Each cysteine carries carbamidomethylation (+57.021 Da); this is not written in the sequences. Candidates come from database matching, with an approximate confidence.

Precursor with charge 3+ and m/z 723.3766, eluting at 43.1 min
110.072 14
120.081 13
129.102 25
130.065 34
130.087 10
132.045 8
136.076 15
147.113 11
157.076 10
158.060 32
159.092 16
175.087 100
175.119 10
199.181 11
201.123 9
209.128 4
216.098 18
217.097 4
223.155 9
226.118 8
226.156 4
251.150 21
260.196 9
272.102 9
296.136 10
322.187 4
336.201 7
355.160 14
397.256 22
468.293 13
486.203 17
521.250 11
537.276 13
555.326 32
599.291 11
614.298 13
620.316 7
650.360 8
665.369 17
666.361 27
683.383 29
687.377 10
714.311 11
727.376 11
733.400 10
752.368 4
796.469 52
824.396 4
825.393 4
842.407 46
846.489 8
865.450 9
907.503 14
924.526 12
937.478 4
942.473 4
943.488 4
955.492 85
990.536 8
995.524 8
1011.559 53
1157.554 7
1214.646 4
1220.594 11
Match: KPQEMIDIW(+15.99)SQLQSAHLK
Reliability: 0.99
Calculated mass: 2167.1096 Da | Precursor error: -0.7 ppm | Protein: N-acetyllactosaminide beta-1,3-N-acetylglucosaminyltransferase 2 (B3GNT2, Q9NY97) | Location: 379-396 | Species: Homo sapiens | Precursor neutral mass: 2167.108 Da
Interpreted peaks: 110.072 imm H; 129.102 y1-H2O; 130.087 y1-NH3; 147.113 y1; 159.092 imm W; 209.128 b2-NH3; 216.098 int SQ; 223.155 int HL-CO; 226.118 int PQ; 226.156 b2; 251.150 int HL; 260.196 y2; 296.136 int SAH; 322.187 int AHL; 336.201 b3-H2O; 355.160 int PQE; 397.256 y3; 468.293 y4; 486.203 int PQEM; 555.326 y5; 614.298 b5; 665.369 y6-H2O; 666.361 y6-NH3; 683.383 y6; 714.311 int PQEMID; 727.376 b6; 796.469 y7; 824.396 b7-H2O; 842.407 b7; 907.503 y8-NH3; 924.526 y8; 937.478 b8-H2O; 955.492 b8; 1011.559 y9

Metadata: The origin of the sample is Homo sapiens. Digestion was done with trypsin. Peptide fragmentation: HCD.